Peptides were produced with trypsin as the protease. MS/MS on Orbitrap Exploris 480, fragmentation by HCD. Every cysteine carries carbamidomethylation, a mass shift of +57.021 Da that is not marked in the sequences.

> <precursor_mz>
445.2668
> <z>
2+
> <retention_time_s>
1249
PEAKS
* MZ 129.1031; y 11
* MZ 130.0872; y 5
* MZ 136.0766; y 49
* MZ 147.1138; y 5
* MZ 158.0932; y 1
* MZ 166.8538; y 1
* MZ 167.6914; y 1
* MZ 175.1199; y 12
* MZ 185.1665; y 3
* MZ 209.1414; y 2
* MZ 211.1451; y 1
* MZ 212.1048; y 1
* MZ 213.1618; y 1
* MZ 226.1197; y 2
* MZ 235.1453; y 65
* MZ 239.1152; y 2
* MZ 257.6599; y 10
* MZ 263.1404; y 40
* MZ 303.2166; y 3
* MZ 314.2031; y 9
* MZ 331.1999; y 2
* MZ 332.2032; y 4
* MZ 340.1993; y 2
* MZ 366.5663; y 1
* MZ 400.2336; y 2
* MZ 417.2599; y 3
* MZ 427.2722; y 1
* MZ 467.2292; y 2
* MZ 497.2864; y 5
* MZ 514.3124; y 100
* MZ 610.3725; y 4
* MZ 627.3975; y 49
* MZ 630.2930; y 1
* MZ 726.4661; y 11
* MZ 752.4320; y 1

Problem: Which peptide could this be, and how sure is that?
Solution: YVIPNKR (prob. 99%)

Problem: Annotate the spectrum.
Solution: 175.1199 y(1) | 303.2166 y(2) | 417.2599 y(3) | 514.3124 y(4) | 257.6599 y(4)++ | 627.3975 y(5) | 314.2031 y(5)++ | 726.4661 y(6) | 263.1404 b(2) | 158.0932 y(1)-NH3 | 400.2336 y(3)-NH3 | 497.2864 y(4)-NH3 | 610.3725 y(5)-NH3 | 235.1453 a(2) | 185.1665 VI-CO internal | 211.1451 IP internal | 212.1048 PN internal | 213.1618 VI internal | 340.1993 PNK internal | 136.0766 immonium Y